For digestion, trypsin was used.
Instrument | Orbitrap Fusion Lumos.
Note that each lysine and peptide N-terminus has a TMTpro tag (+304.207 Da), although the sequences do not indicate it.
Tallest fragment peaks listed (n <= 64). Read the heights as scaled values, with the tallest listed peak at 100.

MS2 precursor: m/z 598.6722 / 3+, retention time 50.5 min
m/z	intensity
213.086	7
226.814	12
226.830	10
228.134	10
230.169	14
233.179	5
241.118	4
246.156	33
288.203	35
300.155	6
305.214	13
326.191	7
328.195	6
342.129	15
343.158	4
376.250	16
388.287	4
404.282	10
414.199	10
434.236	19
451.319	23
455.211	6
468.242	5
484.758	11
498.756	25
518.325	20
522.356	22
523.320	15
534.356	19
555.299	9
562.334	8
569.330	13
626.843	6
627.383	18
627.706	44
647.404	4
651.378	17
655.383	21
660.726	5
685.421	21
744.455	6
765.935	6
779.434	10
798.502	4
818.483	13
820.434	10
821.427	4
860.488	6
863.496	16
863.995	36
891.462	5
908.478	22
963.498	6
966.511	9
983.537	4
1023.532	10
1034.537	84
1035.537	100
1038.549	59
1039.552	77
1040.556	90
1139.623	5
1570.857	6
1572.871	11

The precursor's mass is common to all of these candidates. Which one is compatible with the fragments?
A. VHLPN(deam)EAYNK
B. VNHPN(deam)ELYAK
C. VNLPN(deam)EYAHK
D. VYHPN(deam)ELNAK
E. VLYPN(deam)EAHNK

Final answer: B, VNHPN(deam)ELYAK. Match counts for b and y ions: 3 for A, 12 for B, 3 for C, 3 for D and 2 for E.

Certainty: 98%
Explained peaks:
b6^2 498.76
y1 451.32
y2 522.36
y3 685.42
b3 655.38
b2 518.33
b5^2 434.24
a3 627.38
tag ion 305.21
b1 404.28
b7^2 555.30
b3^2 328.20
y7 1139.62
y4 798.50